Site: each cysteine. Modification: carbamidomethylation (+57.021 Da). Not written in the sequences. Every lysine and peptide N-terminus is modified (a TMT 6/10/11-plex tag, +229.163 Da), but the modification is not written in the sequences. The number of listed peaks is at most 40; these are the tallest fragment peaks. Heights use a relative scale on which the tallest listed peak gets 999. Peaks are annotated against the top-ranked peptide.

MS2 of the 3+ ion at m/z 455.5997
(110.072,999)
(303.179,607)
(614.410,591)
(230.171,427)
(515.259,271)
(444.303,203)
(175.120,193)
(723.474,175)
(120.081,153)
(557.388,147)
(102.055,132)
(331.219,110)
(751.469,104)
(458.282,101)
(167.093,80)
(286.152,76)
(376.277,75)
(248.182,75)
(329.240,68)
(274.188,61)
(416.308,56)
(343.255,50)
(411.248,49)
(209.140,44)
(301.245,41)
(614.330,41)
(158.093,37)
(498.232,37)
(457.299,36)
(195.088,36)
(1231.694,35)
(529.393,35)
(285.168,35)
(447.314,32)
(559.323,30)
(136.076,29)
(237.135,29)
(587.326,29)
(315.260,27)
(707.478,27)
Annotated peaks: 110.07 (imm. H) | 158.09 (y1-NH3+) | 167.09 (int(GH-CO)) | 175.12 (y1+) | 195.09 (int(GH)) | 209.14 (int(HV-CO)) | 230.17 (tag ion) | 237.14 (int(HV)) | 285.17 (y2-H2O+) | 286.15 (y2-NH3+) | 303.18 (y2+) | 331.22 (b1+) | 416.31 (a2+) | 444.30 (b2+) | 498.23 (y4-NH3+) | 515.26 (y4+) | 529.39 (a3+) | 557.39 (b3+) | 587.33 (b9-NH3++) | 614.33 (y5+) | 614.41 (b4+) | 723.47 (a5+) | 751.47 (b5+)
Peptide matches:
#1 TLIGHVPDQR - 99%
Modified residues: only the fixed ones
Calculated monoisotopic mass: 1363.7775 Da
Explained intensity: 81%
Bond coverage: 8 of 9
Protein: Phosphoenolpyruvate carboxykinase [GTP], mitochondrial (PCK2, Q16822)
Position in protein: 235-244
Species: Homo sapiens
Order not shown by the fragments: P7-D8

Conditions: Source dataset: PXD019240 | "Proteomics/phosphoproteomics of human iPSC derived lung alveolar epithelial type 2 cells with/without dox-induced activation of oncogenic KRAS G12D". The biological source of the sample is Homo sapiens. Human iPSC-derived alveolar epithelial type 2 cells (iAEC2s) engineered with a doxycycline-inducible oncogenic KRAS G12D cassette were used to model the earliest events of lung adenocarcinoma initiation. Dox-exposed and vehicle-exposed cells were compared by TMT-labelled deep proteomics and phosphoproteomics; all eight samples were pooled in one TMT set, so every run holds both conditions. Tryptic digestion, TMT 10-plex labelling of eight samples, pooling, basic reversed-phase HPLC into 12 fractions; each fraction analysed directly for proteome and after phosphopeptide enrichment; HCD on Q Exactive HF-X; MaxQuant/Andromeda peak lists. Conditions of this sample: strain: iPSC line with NKX2-1 GFP and SFTPC tdTomato reporters; material: iPSC-derived alveolar epithelial type 2 cells; genotype: doxycycline-inducible KRAS G12D in AAVS1; extract: whole proteome; tmt mix: doxycycline vs vehicle. Cleavage enzyme: trypsin. Spectrometer: Q Exactive HF-X. The peak lists were processed by MaxQuant, which moves fragments of known charge to their 1+ m/z.